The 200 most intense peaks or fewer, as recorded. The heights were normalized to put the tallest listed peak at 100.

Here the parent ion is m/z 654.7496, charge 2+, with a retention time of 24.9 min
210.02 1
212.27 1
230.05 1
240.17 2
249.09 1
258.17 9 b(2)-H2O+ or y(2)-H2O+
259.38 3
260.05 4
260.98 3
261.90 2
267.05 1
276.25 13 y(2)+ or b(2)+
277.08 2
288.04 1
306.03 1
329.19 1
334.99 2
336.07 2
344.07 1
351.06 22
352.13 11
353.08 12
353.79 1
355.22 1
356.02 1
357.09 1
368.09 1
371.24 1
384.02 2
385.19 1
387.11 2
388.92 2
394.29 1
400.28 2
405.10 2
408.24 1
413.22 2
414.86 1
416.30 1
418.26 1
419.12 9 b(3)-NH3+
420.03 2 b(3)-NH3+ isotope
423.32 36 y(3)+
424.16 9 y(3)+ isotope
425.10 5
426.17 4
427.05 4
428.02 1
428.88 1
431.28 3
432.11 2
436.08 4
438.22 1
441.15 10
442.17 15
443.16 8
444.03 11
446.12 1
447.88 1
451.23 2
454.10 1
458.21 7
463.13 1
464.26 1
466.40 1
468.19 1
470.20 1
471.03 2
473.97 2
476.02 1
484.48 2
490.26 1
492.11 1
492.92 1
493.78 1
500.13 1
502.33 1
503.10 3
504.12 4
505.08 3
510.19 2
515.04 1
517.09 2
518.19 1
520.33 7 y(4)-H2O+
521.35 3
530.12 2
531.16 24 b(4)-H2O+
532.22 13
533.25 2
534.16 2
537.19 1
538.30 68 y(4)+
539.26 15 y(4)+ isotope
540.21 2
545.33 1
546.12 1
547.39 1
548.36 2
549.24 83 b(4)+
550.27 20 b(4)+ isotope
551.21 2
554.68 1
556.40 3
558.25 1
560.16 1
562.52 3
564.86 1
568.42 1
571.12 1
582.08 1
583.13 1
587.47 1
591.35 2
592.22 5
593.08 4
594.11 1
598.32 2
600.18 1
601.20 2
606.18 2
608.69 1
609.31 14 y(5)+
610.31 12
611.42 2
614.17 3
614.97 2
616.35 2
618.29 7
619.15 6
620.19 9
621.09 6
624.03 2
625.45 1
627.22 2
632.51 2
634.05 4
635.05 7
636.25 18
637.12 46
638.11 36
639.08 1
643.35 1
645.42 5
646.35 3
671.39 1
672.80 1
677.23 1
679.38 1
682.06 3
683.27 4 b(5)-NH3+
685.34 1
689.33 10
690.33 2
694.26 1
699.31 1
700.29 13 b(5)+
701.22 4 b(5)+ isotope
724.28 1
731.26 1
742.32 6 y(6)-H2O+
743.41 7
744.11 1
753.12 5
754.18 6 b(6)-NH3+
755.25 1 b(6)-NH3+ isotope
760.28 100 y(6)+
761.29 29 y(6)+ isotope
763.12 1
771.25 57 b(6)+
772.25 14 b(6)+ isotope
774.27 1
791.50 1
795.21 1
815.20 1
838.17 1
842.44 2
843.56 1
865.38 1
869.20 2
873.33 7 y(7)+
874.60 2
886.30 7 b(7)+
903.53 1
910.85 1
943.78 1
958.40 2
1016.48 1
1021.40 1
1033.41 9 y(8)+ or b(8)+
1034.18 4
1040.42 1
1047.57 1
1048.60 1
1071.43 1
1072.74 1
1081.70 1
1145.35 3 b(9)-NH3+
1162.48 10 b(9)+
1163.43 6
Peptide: QM[Oxidation]C[Carbamidomethyl]IC[Trioxidation]ADFEK
Posterior probability: 0.90
Not ruled out: none
Modified residues: oxidation on M2, carbamidomethylation on C3 and trioxidation on C5
Precursor error: +1.1 ppm
Bonds covered: 6 of 9
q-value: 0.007
Source protein: Aspartate--tRNA ligase, cytoplasmic (DARS1, P14868)
Measured neutral mass: 1307.485 Da
Residues whose order the peaks leave open: Q1-C3, F8-E9

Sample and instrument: The sample under study is from Homo sapiens. Sample details: strain: HEK293T; material: cells; extract: anti-Flag affinity purification eluate, in-gel tryptic digest. The protease used was trypsin. For these measurements the instrument was Orbitrap Fusion Lumos and fragmentation was done by CID. MS2 resolution: low (0.5 m/z tolerance).